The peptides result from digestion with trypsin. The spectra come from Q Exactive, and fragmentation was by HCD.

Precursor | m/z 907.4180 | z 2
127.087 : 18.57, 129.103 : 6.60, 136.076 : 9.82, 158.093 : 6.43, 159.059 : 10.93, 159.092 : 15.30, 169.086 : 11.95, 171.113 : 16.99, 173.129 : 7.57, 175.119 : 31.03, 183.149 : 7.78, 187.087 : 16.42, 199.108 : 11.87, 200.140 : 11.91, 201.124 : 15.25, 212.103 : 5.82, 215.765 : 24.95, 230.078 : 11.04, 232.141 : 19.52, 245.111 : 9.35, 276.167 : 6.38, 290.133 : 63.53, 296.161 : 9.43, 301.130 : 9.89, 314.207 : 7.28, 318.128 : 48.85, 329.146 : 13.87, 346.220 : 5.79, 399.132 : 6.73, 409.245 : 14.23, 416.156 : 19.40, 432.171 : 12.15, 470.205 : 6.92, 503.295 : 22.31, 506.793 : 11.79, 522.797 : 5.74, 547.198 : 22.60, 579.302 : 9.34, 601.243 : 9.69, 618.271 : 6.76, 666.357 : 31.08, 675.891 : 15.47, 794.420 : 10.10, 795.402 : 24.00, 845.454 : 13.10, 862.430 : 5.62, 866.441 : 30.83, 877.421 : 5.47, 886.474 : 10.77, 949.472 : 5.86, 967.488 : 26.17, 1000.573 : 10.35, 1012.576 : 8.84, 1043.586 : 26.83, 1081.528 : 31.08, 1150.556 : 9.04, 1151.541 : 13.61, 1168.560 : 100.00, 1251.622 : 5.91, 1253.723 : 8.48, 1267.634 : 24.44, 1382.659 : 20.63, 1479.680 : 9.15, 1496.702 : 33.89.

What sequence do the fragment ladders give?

Precursor record: m/z 907.4180 | charge 2+ | neutral mass 1812.821 Da.

y ions, from the C-terminus, starting at water plus a proton (19.018):
y1 175.119: +156.101 = R
y2 276.167: +101.048 = T
y ion 503.295: +227.128 = tentatively A + R, or L/I + N, or Q + V, order unknown
y ion 666.357: +163.062 = Y
y ion 795.402: +129.045 = E
y ion 866.441: +71.039 = A
y ion 967.488: +101.047 = T
y ion 1081.528: +114.040 = N
y ion 1168.560: +87.032 = S
y ion 1267.634: +99.074 = V
y ion 1382.659: +115.025 = D
y ion 1496.702: +114.043 = N
Last y -> MH+ (whole peptide): 317.13 = tentatively M + W, order unknown

b series read N-terminus first; origin at a proton (1.007):
b2 318.128: +317.121 = tentatively M + W, order unknown
b3 432.171: +114.043 = N
b4 547.198: +115.027 = D

Together the steps give [317.121]NDVSNTAEY[227.128]TR, with each open stretch written as its mass.

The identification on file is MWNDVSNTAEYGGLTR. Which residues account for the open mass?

MW weighs 317.120, for the gap of 317.121.
GGL weighs 227.127, for the gap of 227.128.
Total: 1812.810 Da calculated, 1812.821 Da from the precursor.

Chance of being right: 0.99
Assignments: 1168.560 (y11); 290.133 (a2); 318.128 (b2); 1496.702 (y14); 666.357 (y6); 1081.528 (y10); 175.119 (y1); 866.441 (y8); 967.488 (y9); 1267.634 (y12); 795.402 (y7); 547.198 (b4); 503.295 (y5); 1382.659 (y13); 416.156 (int WND); 171.113 (int GL); 159.092 (W immonium); 329.146 (int NDV); 1151.541 (y11-NH3); 432.171 (b3); 230.078 (int ND); 301.130 (int WN); 136.076 (Y immonium); 1479.680 (y14-NH3); 1150.556 (y11-H2O); 158.093 (y1-NH3); 276.167 (y2); 949.472 (y9-H2O)